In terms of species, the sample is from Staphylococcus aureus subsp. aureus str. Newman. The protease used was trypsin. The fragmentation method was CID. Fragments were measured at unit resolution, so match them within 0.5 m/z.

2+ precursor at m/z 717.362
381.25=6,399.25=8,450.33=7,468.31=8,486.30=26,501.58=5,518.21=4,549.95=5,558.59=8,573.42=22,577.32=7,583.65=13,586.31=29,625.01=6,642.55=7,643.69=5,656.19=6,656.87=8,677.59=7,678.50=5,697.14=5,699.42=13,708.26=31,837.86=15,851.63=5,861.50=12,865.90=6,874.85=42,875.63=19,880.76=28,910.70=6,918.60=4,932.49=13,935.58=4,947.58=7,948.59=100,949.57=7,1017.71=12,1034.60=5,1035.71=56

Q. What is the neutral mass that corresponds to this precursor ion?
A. Multiplying (m/z − 1.00728) by 2 gives a neutral mass of 1432.709 Da.

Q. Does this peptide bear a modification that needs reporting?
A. Yes. To be listed: a heavy SILAC label on K3 and a heavy SILAC label on R12.

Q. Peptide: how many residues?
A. It contains 12 residues.

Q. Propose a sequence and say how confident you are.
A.
* FDK(+8.01)SPYDGFAIR(+10.01)	very strong, 99%

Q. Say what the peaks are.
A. {"y8": 948.59, "y9": 1035.71, "precursor-18^2": 708.26, "y10^2": 586.31, "b4": 486.30, "y5": 573.42, "b7": 861.50, "b3": 399.25, "b4-18": 468.31, "y8 M+1": 949.57, "b3-18": 381.25, "y7": 851.63, "b8": 918.60}

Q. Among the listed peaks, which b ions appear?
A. b3, b4, b7 and b8.